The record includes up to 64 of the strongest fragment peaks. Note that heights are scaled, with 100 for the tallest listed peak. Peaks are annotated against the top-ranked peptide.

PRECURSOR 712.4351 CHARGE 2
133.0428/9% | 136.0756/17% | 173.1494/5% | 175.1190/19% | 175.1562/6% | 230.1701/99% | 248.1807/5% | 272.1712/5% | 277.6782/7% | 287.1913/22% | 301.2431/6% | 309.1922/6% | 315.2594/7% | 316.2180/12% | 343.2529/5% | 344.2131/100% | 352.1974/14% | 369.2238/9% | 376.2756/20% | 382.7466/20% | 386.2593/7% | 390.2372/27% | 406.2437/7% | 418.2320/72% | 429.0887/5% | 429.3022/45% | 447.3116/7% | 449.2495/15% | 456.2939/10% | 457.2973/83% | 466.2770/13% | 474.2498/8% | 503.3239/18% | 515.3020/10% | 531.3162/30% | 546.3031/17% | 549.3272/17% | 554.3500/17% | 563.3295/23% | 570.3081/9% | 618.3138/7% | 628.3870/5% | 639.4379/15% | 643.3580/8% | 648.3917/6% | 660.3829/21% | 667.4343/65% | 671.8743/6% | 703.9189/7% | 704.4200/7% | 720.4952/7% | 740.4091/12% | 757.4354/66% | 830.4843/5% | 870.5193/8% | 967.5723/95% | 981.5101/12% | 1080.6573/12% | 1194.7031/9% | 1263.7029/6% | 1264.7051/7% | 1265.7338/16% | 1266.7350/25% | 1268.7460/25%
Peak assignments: y1 +R 175.1190 | y2 +P 272.1712 | y3 +P 369.2238 | y4 +P 466.2770 | y5 +P 563.3295 | y6 +P 660.3829 | y7 +P 757.4354 | y8 +L 870.5193 | y9 +P 967.5723 | y10 +L 1080.6573 | b1 +[TMT6plex]-N 344.2131 | b2 +L 457.2973 | b3 +P 554.3500 | b4 +L 667.4343 | y3-NH3 352.1974 | y4-NH3 449.2495 | y5-NH3 546.3031 | y6-NH3 643.3580 | y7-NH3 740.4091 | a1 316.2180 | a2 429.3022 | a4 639.4379 | precursor-NH3++ 703.9189 | tag ion 230.1701 | precursor-NH3++ 13C 704.4200
Candidate: [TMT6plex]-NLPLPPPPPPR, probability 0.99
Modified residues: a TMT 6/10/11-plex tag on the N-terminus | Precursor error: +0.4 ppm | Cleavages seen: 10 of 10 | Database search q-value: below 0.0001 | Observed mass: 1422.856 Da | Order taken from the database: none

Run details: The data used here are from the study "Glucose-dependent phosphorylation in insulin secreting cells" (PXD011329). The origin of the sample is Rattus norvegicus. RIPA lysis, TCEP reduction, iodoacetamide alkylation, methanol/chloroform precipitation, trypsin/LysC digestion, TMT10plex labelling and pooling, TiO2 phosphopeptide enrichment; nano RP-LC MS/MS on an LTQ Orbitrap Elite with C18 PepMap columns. Sample details: strain: INS-1E; material: cell lysate; medium: Krebs-Ringer bicarbonate HEPES buffer; multiplexed conditions: high glucose 16.7 mM and low glucose 2.5 mM at 5, 30 and 60 min. Enzymatic digestion was performed using trypsin. Acquired on LTQ Orbitrap Elite.